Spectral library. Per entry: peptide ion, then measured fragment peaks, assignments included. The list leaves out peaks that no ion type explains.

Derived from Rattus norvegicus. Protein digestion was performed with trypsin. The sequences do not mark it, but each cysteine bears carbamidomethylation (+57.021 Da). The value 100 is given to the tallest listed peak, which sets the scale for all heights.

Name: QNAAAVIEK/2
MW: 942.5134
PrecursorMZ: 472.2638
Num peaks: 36
101.071 29 a1+
102.055 26 imm. E
115.087 14 AA-CO internal
129.102 96 y1-H2O+
130.086 83 y1-NH3+
143.081 19 AA internal
143.117 15 AV-CO internal
147.112 100 y1+
171.112 18 AV internal
185.165 22 VI-CO internal
213.159 16 VI internal
214.118 25 AAA internal
215.139 10 IE-CO internal
225.098 26 b2-H2O+
226.082 63 b2-NH3+
242.149 26 AAV internal
243.108 12 b2+
243.134 18 IE internal
258.144 95 y2-H2O+
276.155 58 y2+
284.196 13 AVI internal
296.135 14 b3-H2O+
297.119 64 b3-NH3+
313.187 22 AAAV internal
328.161 15 NAAA internal
367.170 29 b4-H2O+
368.155 41 b4-NH3+
389.238 48 y3+
438.208 54 b5-H2O+
463.257 15 precursor-H2O++
488.307 27 y4+
537.277 48 b6-H2O+
559.343 43 y5+
630.382 23 y6+
650.360 14 b7-H2O+
701.416 14 y7+
Reliability: 99%

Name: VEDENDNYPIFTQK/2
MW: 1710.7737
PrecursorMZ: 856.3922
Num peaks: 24
101.071 32 imm. Q
102.055 23 imm. E
120.081 39 imm. F
129.102 39 y1-H2O+
130.086 20 y1-NH3+
136.076 38 imm. Y
147.112 37 y1+
183.148 29 PI-CO internal
201.123 87 a2+
211.143 34 PI internal
217.081 12 ED-CO internal
227.066 19 ED-H2O internal
229.118 51 b2+
230.077 12 ND internal
230.113 20 TQ internal
245.076 25 ED internal
257.160 22 y2-H2O+
258.144 36 y2-NH3+
275.170 24 y2+
344.143 28 b3+
358.211 21 y3-H2O+
376.217 74 y3+
523.285 61 y4+
733.421 100 y6+
Reliability: 99%

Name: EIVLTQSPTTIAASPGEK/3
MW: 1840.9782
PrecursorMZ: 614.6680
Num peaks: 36
101.071 27 imm. Q
102.055 16 a1+
129.102 37 y1-H2O+
130.086 11 y1-NH3+
147.112 15 y1+
155.081 13 PG internal
157.097 6 SP-CO internal
171.112 16 PT-CO internal
181.097 10 PT-H2O internal
185.092 17 SP internal
185.164 21 IV-CO internal
198.087 9 QS-H2O internal
199.107 10 PT internal
212.102 6 TQ-H2O internal
213.159 16 IV internal
215.138 99 a2+
216.097 8 QS internal
225.123 12 b2-H2O+
230.113 23 TQ internal
243.133 43 b2+
258.144 13 y2-H2O+
276.155 9 y2+
284.123 20 PGE internal
317.145 11 TQS internal
324.191 16 b3-H2O+
333.176 12 y3+
342.202 20 b3+
371.154 6 SPGE internal
412.218 14 y4-H2O+
430.228 100 y4+
517.260 29 y5+
538.321 6 b5-H2O+
588.297 24 y6+
659.334 51 y7+
772.417 14 y8+
873.465 11 y9+
Reliability: 99%